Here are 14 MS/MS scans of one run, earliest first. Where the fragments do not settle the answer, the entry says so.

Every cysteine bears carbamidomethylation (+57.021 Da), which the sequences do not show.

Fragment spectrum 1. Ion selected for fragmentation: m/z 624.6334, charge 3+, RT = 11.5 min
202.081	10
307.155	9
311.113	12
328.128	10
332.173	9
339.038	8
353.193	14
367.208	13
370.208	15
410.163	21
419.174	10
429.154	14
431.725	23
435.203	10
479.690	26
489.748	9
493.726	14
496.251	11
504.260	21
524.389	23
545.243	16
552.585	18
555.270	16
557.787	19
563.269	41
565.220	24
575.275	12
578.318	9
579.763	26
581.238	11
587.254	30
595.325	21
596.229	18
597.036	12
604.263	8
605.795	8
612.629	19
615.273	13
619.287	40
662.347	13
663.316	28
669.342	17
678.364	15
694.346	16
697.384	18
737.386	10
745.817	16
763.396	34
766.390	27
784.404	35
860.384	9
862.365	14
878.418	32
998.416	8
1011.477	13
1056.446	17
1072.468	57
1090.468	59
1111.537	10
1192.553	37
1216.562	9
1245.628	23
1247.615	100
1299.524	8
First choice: TVGHTVTSPNDTVQQCK
Certainty: 0.99
Lower-ranked matches: none found
Theoretical neutral mass: 1870.8843 Da | Error: -3.2 ppm | Measured neutral mass: 1870.878 Da
Peak labels: 1072.468 y9-NH3 | 563.269 y4 | 1192.553 b12-H2O | 763.396 y6 | 878.418 y7 | 579.763 y10-H2O²⁺ | 431.725 b9-H2O²⁺ | 595.325 b6 | 555.270 b11²⁺ | 545.243 y9²⁺ | 678.364 b7-H2O | 662.347 y5 | 496.251 b5 | 435.203 y3 | 860.384 y7-H2O | 605.795 b12²⁺

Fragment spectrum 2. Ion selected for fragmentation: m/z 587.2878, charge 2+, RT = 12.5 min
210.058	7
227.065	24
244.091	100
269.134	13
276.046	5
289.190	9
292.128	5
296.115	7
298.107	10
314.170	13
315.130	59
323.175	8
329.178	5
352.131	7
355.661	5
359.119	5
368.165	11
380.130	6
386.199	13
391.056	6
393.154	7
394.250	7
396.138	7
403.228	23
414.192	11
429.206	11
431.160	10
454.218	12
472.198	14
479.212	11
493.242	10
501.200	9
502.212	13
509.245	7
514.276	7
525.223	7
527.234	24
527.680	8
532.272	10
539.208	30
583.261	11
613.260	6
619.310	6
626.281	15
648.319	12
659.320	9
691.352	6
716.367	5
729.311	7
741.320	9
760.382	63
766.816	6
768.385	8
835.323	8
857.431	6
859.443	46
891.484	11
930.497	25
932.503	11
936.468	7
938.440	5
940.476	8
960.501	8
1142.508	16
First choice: DQAVIDENAAK
Certainty: 0.99
Lower-ranked matches: none found
Theoretical neutral mass: 1172.5673 Da | Error: -5.3 ppm | Measured neutral mass: 1172.561 Da
Peak labels: 244.091 b2 | 760.382 y7 | 315.130 b3 | 859.443 y8 | 930.497 y9 | 227.065 b2-NH3 | 403.228 y4 | 386.199 y4-NH3 | 414.192 b4 | 298.107 b3-NH3 | 532.272 y5 | 289.190 y3 | 359.119 DEN internal | 938.440 b9-H2O

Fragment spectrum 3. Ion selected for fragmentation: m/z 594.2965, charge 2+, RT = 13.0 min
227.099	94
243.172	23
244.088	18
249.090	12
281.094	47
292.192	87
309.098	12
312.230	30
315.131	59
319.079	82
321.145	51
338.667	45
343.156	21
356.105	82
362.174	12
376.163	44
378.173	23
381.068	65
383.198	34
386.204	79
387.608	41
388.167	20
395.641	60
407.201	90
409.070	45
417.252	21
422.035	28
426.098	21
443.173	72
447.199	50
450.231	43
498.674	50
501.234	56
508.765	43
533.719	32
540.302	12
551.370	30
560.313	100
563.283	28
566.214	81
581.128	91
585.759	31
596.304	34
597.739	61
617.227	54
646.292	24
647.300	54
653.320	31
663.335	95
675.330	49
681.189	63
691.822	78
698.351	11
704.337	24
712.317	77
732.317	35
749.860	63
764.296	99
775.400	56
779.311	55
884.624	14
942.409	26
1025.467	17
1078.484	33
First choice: DQAVVDENVAK
Certainty: 0.90
Lower-ranked matches: none found
Theoretical neutral mass: 1186.5830 Da | Error: -3.8 ppm | Measured neutral mass: 1186.578 Da
Peak labels: 560.313 y5 | 315.131 b3 | 675.330 y6 | 244.088 b2

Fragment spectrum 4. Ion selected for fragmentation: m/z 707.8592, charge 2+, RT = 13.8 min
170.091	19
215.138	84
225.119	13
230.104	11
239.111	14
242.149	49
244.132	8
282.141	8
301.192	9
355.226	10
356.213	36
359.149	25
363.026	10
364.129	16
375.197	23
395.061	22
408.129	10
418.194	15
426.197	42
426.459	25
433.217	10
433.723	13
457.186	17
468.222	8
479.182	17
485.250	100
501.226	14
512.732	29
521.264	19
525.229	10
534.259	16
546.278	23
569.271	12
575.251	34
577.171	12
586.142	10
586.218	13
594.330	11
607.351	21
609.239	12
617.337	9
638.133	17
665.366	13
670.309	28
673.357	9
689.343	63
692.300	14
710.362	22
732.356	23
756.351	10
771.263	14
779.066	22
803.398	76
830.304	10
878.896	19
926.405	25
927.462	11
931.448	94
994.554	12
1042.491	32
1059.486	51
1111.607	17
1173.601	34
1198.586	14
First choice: ELIQQADAGEGGVK
Certainty: 0.90
Lower-ranked matches: none found
Theoretical neutral mass: 1413.7100 Da | Error: -4.3 ppm | Measured neutral mass: 1413.704 Da
Peak labels: 931.448 y10 | 215.138 a2 | 803.398 y9 | 1059.486 y11 | 356.213 b3 | 1042.491 y11-NH3 | 732.356 y8 | 546.278 y6 | 225.119 b2-H2O | 665.366 b6-H2O | 594.330 b5-H2O | 617.337 y7

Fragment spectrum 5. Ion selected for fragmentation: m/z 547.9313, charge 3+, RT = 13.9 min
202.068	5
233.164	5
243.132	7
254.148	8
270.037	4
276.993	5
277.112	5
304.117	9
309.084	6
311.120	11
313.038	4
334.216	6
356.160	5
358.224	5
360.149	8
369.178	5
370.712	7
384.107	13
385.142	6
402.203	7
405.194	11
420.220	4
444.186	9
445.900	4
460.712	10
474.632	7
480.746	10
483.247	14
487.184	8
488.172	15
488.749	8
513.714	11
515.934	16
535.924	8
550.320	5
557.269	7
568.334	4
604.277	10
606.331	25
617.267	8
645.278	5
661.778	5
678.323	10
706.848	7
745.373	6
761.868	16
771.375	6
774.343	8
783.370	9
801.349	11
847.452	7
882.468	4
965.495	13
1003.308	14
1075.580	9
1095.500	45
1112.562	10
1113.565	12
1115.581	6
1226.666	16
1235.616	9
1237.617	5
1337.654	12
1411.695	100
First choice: TEGELFETEKETTK
Certainty: 0.60
Lower-ranked matches: none found
Measured neutral mass: 1640.772 Da
Peak labels: 1411.695 y12 | 1095.500 y9-NH3 | 761.868 y13-H2O²⁺ | 483.247 y8²⁺ | 965.495 y8 | 1337.654 y11-NH3 | 1113.565 y9+i | 1112.562 y9

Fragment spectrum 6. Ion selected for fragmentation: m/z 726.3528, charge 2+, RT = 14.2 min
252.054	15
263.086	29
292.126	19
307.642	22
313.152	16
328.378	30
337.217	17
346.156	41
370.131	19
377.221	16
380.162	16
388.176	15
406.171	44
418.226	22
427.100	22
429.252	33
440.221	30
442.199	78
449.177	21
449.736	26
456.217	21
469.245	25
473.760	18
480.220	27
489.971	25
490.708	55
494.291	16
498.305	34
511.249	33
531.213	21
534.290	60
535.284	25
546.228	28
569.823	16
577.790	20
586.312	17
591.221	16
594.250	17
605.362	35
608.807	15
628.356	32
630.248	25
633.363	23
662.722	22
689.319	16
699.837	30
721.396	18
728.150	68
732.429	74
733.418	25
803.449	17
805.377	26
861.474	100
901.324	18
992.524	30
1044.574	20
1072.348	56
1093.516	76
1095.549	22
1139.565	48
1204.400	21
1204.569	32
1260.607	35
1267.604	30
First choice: EAGTTMEVVSAQTK
Certainty: 0.90
Lower-ranked matches: none found
Theoretical neutral mass: 1450.6974 Da | Error: -4.3 ppm | Measured neutral mass: 1450.691 Da
Peak labels: 861.474 y8 | 442.199 b5-H2O | 732.429 y7 | 534.290 y5 | 429.252 y4-H2O | 1204.569 b12 | 992.524 y9 | 633.363 y6

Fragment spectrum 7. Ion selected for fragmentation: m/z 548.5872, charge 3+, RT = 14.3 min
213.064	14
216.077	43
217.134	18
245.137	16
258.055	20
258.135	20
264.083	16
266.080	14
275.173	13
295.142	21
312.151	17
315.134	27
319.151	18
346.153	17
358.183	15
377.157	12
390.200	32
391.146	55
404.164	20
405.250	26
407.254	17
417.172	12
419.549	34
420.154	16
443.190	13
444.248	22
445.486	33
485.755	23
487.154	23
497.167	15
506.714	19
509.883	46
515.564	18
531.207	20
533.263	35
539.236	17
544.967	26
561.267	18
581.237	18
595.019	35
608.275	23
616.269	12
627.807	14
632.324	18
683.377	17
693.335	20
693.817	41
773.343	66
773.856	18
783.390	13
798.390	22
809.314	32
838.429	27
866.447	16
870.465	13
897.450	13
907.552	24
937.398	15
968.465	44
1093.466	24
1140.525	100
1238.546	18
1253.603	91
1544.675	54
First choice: VCMLGDAQHVEEAGK
Certainty: 0.75
Lower-ranked matches: VCMLGDAQHVGEAEK [0.25]
Measured neutral mass: 1642.740 Da
Peak labels for the leading candidate: 1140.525 y11 | 1253.603 y12 | 391.146 b3 | 1544.675 y14 | 968.465 y9 | 533.263 y5 | 506.714 b9²⁺ | 515.564 y14³⁺ | 632.324 y6 | 897.450 y8 | 275.173 y3

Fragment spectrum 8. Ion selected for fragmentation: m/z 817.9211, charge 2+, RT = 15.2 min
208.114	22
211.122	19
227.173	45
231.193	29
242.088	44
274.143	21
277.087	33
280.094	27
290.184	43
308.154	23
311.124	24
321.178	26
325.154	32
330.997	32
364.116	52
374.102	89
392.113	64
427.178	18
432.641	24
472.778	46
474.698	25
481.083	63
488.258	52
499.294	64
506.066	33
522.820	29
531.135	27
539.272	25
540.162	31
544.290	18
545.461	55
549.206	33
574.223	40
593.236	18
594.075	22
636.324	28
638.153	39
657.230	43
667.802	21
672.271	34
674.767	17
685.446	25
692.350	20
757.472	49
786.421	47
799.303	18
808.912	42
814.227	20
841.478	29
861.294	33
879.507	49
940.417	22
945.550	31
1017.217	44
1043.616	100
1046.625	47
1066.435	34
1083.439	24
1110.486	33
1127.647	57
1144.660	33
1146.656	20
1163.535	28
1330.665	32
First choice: [Acetyl]-M[Oxidation]DSVTVSTAAKPTLR
Certainty: 0.90
Lower-ranked matches: none found
Theoretical neutral mass: 1633.8345 Da | Error: -4.2 ppm | Measured neutral mass: 1633.828 Da
Peak labels: 1043.616 y10 | 374.102 b3-H2O | 392.113 b3 | 1127.647 y11-NH3 | 364.116 a3 | 472.778 y9²⁺ | 808.912 parent-H2O²⁺ | 574.223 b5-H2O | 1144.660 y11 | 277.087 a2 | 685.446 y6 | 427.178 b4-CH4SO

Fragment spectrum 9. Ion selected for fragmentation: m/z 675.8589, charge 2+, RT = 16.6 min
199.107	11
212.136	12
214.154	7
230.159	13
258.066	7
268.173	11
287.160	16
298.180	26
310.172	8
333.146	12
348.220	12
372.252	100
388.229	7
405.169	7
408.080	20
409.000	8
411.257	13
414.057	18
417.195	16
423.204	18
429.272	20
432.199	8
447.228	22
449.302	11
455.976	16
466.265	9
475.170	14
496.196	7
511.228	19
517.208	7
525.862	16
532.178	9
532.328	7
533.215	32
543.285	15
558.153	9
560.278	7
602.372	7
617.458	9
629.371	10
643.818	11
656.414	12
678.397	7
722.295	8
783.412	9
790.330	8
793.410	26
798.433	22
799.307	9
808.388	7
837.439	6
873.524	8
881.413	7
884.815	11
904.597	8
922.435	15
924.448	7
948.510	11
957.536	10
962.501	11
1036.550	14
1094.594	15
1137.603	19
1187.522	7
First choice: LTTIEPVYDTAK
Certainty: 0.60
Lower-ranked matches: none found
Measured neutral mass: 1349.703 Da
Peak labels: 298.180 b3-H2O | 793.410 y7 | 429.272 b4 | 417.195 y4-NH3 | 922.435 y8 | 411.257 b4-H2O | 560.278 y10-NH3²⁺

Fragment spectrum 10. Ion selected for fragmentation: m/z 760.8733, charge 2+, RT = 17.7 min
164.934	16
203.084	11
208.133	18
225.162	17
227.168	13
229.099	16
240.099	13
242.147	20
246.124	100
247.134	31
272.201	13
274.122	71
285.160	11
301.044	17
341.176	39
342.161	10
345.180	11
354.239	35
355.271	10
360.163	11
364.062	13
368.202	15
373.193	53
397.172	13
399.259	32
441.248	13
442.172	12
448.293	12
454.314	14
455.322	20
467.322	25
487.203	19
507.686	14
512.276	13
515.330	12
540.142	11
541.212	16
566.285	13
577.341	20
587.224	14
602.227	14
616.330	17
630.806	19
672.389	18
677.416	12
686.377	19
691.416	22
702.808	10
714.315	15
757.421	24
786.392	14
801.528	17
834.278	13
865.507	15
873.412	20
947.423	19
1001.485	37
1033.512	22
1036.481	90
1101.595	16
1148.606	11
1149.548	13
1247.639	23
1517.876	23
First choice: CLVFEDAPSGVGAAK
Certainty: 0.90
Lower-ranked matches: none found
Theoretical neutral mass: 1519.7341 Da | Error: -1.3 ppm | Measured neutral mass: 1519.732 Da
Peak labels: 246.124 a2 | 274.122 b2 | 373.193 b3 | 1001.485 y11 | 757.421 y9 | 1247.639 y13 | 686.377 y8

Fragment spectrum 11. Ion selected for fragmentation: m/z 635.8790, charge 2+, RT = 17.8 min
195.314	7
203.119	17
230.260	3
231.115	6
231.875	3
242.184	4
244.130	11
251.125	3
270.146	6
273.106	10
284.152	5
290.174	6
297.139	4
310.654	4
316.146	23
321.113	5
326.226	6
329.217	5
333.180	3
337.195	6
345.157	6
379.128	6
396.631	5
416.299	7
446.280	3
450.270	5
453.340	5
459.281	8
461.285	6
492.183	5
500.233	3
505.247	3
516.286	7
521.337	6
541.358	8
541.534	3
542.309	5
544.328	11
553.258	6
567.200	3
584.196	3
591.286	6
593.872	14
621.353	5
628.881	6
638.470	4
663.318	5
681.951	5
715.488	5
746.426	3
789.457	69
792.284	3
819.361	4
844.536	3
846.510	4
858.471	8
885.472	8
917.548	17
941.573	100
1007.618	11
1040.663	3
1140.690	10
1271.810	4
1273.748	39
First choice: MVVPESVLLKR
Certainty: 0.95
Lower-ranked matches: none found
Theoretical neutral mass: 1269.7479 Da | Error: -3.5 ppm | Measured neutral mass: 1269.743 Da
Peak labels: 941.573 y8 | 203.119 a2 | 416.299 y3 | 231.115 b2 | 715.488 y6 | 1040.663 y9 | 844.536 y7

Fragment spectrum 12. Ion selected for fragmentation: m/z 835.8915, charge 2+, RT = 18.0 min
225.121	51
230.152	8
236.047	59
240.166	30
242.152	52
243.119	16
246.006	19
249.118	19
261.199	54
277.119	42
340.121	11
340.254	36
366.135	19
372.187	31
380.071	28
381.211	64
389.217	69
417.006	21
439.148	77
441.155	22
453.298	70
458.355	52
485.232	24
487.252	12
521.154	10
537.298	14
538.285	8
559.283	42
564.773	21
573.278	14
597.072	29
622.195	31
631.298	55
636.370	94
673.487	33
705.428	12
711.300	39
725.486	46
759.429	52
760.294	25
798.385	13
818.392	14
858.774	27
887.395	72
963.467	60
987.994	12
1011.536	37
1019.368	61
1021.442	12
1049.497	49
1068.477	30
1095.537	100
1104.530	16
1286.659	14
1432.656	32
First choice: IQFENNCEVGVFSK
Certainty: 0.90
Lower-ranked matches: none found
Theoretical neutral mass: 1669.7770 Da | Error: -5.1 ppm | Measured neutral mass: 1669.768 Da
Peak labels: 636.370 y6 | 389.217 b3 | 381.211 y3 | 242.152 b2 | 225.121 b2-NH3 | 372.187 b3-NH3 | 537.298 y5

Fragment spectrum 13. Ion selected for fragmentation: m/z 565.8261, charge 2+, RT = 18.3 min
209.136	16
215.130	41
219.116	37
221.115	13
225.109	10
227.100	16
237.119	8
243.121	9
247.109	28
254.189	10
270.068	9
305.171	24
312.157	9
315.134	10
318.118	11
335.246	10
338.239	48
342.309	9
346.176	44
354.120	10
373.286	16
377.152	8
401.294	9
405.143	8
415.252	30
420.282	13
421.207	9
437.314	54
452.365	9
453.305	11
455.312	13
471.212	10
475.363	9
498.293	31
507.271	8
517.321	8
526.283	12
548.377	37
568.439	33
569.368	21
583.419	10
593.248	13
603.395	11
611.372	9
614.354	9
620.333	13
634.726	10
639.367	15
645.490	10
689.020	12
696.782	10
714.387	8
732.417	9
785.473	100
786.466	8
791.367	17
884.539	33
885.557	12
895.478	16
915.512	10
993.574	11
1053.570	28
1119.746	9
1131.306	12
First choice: M[Oxidation]VVPESVLLK
Certainty: 0.90
Lower-ranked matches: none found
Theoretical neutral mass: 1129.6417 Da | Error: -3.6 ppm | Measured neutral mass: 1129.638 Da
Peak labels: 785.473 y7 | 346.176 b3 | 219.116 a2 | 884.539 y8 | 247.109 b2 | 639.367 PESVLL internal | 526.283 PESVL internal

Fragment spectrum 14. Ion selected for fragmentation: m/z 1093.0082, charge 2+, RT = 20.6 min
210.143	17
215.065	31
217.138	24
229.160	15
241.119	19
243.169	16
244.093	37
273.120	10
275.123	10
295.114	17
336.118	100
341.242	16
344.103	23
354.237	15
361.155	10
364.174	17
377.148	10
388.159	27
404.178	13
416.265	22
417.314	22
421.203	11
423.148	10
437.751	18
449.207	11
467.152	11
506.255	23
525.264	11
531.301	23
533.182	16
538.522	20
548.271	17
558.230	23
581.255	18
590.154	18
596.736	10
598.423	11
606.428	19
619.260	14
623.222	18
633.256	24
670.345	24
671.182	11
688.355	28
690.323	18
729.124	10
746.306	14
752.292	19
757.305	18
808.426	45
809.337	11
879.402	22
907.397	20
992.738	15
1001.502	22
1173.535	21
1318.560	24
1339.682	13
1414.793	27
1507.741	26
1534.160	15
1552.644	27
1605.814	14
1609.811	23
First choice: DGYMISSGQPVNEYIDAAVR
Certainty: 0.60
Lower-ranked matches: none found
Measured neutral mass: 2184.002 Da
Peak labels: 336.118 b3 | 416.265 y4 | 1605.814 y15 | 467.152 b4

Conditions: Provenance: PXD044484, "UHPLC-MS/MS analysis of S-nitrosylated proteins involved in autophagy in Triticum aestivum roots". Taxonomy: Triticum aestivum. The study examines protein S-nitrosylation in wheat roots during induced autophagy. Roots were incubated in water (control), antimycin A, potassium nitrite or S-nitrosoglutathione, and gel bands reacting with anti-S-nitrosocysteine antibodies were cut and identified by bottom-up proteomics. Sample conditions: strain: Kazanskaya Yubileinaya; material: root tips; extract: water-soluble proteins, in-gel trypsin digest of excised gel band. For digestion, trypsin was used. MS/MS acquired on timsTOF Pro 2.